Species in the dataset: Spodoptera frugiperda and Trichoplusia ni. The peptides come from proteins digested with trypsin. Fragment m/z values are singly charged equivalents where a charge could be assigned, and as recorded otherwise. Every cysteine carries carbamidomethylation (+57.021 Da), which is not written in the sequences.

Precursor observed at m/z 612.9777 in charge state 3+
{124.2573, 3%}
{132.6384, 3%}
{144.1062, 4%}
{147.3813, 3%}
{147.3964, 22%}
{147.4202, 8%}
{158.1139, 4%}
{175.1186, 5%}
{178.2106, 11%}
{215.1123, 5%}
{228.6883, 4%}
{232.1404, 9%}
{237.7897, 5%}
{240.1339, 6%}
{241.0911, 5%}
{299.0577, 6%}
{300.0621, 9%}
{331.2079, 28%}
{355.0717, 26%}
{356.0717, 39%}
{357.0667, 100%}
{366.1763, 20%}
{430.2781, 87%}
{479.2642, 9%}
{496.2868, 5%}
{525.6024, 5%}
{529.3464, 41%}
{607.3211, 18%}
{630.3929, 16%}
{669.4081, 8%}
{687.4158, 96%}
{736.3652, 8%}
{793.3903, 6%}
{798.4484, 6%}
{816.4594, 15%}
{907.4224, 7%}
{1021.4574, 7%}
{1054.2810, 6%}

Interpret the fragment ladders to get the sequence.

For precursor m/z 612.9777 and charge 3+: neutral mass 1835.911 Da.

The y ions, taken from the C-terminus, build up from water plus a proton (19.018):
y1 175.1186: +156.1008 = R
y2 232.1404: +57.0218 = G
y3 331.2079: +99.0675 = V
y4 430.2781: +99.0702 = V
y5 529.3464: +99.0683 = V
y6 630.3929: +101.0465 = T
y7 687.4158: +57.0229 = G
y8 816.4594: +129.0436 = E
Gap from the last y ion to MH+: 1020.46 = a gap, not read here

b ions: N-terminus first, starting mass one proton (1.007):
b? 366.1763: +365.1690 = a gap, not read here
b? 479.2642: +113.0879 = L/I
b? 607.3211: +128.0569 = Q
b? 736.3652: +129.0441 = E
b? 793.3903: +57.0251 = G
b? 907.4224: +114.0321 = N
b? 1021.4574: +114.0350 = N

From these steps alone: [365.1690 Da]LQEGNNEGTVVVGR. Each L may be isoleucine.

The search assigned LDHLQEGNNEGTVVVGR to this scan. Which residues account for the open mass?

365.1690: LDH, 365.170 by calculation
Its calculated mass is 1835.913 Da, and the precursor gives 1835.911.

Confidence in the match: 99%
Marked peaks:
mz,ion
175.1186,y1
215.1123,y2-NH3
232.1404,y2
240.1339,b4++
331.2079,y3
366.1763,b3
430.2781,y4
479.2642,b4
529.3464,y5
607.3211,b5
630.3929,y6
669.4081,y7-H2O
687.4158,y7
736.3652,b6
793.3903,b7
798.4484,y8-H2O
816.4594,y8
907.4224,b8
1021.4574,b9